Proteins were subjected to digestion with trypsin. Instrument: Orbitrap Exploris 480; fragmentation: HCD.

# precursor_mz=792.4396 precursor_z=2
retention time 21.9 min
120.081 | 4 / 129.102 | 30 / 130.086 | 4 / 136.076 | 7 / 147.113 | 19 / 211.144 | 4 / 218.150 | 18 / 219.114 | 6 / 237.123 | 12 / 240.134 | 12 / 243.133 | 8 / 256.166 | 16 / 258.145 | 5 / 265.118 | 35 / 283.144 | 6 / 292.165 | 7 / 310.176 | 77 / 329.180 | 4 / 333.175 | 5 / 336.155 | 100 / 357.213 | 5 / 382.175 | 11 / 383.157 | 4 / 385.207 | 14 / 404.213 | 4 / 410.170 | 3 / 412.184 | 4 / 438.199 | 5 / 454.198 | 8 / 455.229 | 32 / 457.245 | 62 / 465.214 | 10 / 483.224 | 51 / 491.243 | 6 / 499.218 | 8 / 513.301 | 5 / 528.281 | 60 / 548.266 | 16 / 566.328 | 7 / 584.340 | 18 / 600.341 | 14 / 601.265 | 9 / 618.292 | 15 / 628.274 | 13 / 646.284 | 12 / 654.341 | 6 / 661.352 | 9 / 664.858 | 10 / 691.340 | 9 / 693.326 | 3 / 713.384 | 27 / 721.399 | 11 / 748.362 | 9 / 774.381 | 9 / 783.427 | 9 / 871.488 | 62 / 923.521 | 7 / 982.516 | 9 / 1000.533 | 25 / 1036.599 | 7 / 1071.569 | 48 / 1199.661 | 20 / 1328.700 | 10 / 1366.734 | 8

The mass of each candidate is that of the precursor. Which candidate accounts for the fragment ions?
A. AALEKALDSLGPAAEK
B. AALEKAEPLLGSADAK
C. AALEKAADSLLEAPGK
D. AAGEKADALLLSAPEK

B (AALEKAEPLLGSADAK).

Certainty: secure
Identified fragments:
y1: 147.11
y2: 218.15
y3: 333.18
y4: 404.21
y5: 491.24
y6: 548.27
y7: 661.35
y9: 871.49
y10: 1000.53
y11: 1071.57
y12: 1199.66
y12^2+: 600.34
y13: 1328.70
y13^2+: 664.86
y14^2+: 721.40
b3: 256.17
b4: 385.21
b5: 513.30
b6: 584.34
b7: 713.38
b9: 923.52
b10: 1036.60
b14: 1366.73
y1-18: 129.10
y1-17: 130.09
y10-18: 982.52
b6-18: 566.33
a4: 357.21
parent-18^2+: 783.43
int(LGS-18): 240.13
int(LGS): 258.15
int(EKA): 329.18